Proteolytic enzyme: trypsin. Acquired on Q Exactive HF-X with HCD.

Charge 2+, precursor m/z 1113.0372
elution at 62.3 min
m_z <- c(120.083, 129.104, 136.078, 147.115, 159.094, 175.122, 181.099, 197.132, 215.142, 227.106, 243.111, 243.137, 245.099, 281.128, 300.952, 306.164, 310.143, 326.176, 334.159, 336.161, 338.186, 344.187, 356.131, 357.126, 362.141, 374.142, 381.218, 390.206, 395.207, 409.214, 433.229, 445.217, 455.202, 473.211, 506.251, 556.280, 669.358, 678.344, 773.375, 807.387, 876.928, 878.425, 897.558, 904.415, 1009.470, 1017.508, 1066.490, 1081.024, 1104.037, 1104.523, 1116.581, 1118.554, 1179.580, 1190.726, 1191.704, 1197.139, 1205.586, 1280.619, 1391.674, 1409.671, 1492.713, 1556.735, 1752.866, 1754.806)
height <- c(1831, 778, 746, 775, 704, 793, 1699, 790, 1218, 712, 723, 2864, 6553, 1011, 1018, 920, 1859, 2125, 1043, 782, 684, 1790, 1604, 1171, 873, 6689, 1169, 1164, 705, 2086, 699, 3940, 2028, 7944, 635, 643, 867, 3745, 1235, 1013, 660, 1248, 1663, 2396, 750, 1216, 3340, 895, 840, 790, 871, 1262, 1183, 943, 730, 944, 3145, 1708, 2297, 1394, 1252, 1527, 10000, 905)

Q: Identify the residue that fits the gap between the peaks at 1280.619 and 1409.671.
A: A gap of 129.052 fits glutamate (E), residue mass 129.043.

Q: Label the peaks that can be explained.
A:
m/z 120.083: imm F
m/z 136.078: imm Y
m/z 159.094: imm W
m/z 175.122: y1
m/z 181.099: b2-CH4SO
m/z 197.132: int VP
m/z 215.142: int TI
m/z 227.106: int PE
m/z 245.099: b2
m/z 310.143: b3-CH4SO
m/z 326.176: int PEV
m/z 338.186: y2
m/z 344.187: int ETI
m/z 356.131: b3-H2O
m/z 374.142: b3
m/z 395.207: y3
m/z 409.214: b4-CH4SO
m/z 445.217: a4
m/z 455.202: b4-H2O
m/z 473.211: b4
m/z 678.344: y5
m/z 807.387: y6
m/z 876.928: y15++
m/z 878.425: y7
m/z 1009.470: y8
m/z 1066.490: y9
m/z 1104.037: parent-H2O++
m/z 1104.523: parent-NH3++
m/z 1179.580: y10
m/z 1280.619: y11
m/z 1391.674: y12-H2O
m/z 1409.671: y12
m/z 1556.735: y13
m/z 1752.866: y15

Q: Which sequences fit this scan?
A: M[+15.9949]PEVPVFETIGMAEPWGYR 0.99